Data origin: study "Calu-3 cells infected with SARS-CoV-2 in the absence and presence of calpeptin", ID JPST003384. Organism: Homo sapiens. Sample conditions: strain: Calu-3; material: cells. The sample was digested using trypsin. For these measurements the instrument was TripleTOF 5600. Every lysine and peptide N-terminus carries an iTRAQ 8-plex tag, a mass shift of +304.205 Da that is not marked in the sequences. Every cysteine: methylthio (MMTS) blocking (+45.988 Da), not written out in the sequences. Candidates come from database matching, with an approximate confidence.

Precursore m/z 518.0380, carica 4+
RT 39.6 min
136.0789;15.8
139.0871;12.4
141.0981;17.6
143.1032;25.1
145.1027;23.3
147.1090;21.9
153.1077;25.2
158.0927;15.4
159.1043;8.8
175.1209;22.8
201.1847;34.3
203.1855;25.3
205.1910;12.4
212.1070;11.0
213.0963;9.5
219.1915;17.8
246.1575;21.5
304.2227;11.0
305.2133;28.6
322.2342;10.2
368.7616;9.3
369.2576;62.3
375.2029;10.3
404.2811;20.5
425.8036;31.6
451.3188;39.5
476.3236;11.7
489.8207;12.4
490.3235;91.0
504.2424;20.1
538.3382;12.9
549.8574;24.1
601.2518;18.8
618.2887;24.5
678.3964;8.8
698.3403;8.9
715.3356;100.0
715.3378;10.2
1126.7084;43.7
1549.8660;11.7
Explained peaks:
mz,ion
175.1209,y(1)
246.1575,y(2)
375.2029,y(3)
504.2424,y(4)
618.2887,y(5)
715.3378,y(6)
369.2576,b(1)++
425.8036,b(2)++
490.3235,b(3)++
1126.7084,b(4)
158.0927,y(1)-NH3
601.2518,y(5)-NH3
305.2133,whole tag
First choice: KIEFPMPNEEAR 99%
PTMs: only the fixed ones
Chemical formula: C78[13C]14H149N23[15N]2O26S
Precursor mass error: -0.4 ppm
Backbone bonds with an ion: 10 of 11
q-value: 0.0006
Precursor neutral mass: 2068.123 Da